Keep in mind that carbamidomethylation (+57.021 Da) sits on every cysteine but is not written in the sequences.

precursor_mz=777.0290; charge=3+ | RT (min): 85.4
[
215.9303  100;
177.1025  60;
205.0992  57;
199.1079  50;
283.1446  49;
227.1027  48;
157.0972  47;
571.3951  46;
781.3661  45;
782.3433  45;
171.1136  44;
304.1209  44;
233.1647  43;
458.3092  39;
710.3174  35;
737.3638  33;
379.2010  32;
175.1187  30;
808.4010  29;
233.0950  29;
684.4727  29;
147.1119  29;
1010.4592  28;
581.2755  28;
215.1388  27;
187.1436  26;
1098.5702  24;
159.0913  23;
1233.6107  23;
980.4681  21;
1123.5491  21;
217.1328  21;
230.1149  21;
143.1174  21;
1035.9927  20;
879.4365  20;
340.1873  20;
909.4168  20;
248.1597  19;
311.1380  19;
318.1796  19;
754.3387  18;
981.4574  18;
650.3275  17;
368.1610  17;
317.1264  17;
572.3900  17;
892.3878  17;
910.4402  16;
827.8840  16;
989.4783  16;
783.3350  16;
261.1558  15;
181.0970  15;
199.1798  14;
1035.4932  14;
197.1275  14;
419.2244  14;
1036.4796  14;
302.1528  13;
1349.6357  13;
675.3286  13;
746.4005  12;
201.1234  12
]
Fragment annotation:
y1 +K 147.11
y2 +T 248.16
y3 +M 379.20
y5 +AM 581.28
y6 +E 710.32
y7 +A 781.37
y8 +Q 909.42
y9 +T 1010.46
y10 +L 1123.55
y12 +PE 1349.64
y12++ 675.33
y18++ 981.46
b2 +FY 311.14
b3 +G 368.16
b7 782.34
y3-H2O++ 181.10
y8-NH3 892.39
a2 283.14
a7 754.34
int(PEL) 340.19
Putative IDs:
1. FYGEDGLPTPELTQAEAMMTK (0.99)
Formula: C102H157N23O35S2
Intensity explained: 29%
Bond coverage: 13 of 20
Protein match: Membrane-associated progesterone receptor component 1 (CYB5D2, E1BLU0)
Protein positions: 137-157
Taxon: Bos taurus

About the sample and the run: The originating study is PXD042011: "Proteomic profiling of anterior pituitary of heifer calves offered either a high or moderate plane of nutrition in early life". The sample material stems from Bos taurus. Conditions of this sample: material: anterior pituitary; time: 21 weeks of age. Cleaved with trypsin. Instrument and fragmentation method: Q Exactive HF, HCD.